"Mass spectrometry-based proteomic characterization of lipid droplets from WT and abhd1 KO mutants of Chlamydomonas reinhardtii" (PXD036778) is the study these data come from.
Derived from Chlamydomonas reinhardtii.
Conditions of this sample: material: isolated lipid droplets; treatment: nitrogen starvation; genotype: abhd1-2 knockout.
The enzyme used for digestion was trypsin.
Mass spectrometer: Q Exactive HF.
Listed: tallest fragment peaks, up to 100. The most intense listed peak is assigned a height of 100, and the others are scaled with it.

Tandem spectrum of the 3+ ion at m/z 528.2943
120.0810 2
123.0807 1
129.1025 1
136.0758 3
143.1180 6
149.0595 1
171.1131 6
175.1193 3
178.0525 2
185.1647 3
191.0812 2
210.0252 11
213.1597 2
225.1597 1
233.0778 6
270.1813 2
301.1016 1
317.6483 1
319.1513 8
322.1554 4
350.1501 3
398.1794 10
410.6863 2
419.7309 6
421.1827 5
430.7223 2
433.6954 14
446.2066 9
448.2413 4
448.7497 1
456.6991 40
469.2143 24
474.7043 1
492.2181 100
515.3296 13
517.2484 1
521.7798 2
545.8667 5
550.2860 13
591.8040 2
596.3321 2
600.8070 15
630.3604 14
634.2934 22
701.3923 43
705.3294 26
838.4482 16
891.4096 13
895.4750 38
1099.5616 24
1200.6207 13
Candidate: AVVLTGFGHADQVLR [99%]
Chemical formula: C71H115N21O20 | Monoisotopic mass: 1581.8627 Da | Mass error: -1.0 ppm | Share of listed intensity explained: 41% | Bonds covered: 11 of 14 | From protein: Enoyl reductase (ER) domain-containing protein (CHLRE_06g297400v5, A0A2K3DQP6) | Location: 3-17 | Species: Chlamydomonas reinhardtii | Precursor neutral mass: 1581.861 Da
Assigned peaks: imm(F) (120.0810); a2 (143.1180); b2 (171.1131); y1 (175.1193); internal-VL-28 (185.1647); internal-VL (213.1597); b3 (270.1813); y7^2 (419.7309); y8^2 (448.2413); y4 (515.3296); y9^2 (521.7798); y10^2 (550.2860); y11-18^2 (591.8040); y11^2 (600.8070); y5 (630.3604); y6 (701.3923); y7 (838.4482); y8 (895.4750); y10 (1099.5616); y11 (1200.6207)